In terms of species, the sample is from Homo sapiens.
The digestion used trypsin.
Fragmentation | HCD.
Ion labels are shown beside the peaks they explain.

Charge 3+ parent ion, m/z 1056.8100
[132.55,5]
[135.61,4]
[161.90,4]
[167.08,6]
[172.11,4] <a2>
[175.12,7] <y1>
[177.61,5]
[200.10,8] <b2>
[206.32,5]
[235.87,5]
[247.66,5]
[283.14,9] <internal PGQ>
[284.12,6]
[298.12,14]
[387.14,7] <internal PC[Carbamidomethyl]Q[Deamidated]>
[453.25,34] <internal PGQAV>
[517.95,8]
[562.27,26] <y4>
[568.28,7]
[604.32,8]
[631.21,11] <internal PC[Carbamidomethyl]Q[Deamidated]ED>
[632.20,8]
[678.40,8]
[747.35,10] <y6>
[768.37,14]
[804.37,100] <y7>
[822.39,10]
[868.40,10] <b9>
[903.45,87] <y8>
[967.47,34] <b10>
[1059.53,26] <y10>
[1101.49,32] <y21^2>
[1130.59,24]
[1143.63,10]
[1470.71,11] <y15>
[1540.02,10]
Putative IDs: {"AQPSMPGQAVPC[Carbamidomethyl]Q[Deamidated]EDTGPADAGVVGGQSWNR": "very likely"}
Modified residues: carbamidomethylation on C12 and deamidation on Q13
Molecular formula: C131H202N40O48S2
Precursor mass error: +1.4 ppm
Share of listed intensity explained: 71%
Cleavages seen: 10 of 30
From protein: IQ domain-containing protein N (IQCN, Q9H0B3)
Protein positions: 857-887
Species: Homo sapiens
Neutral mass: 3167.408 Da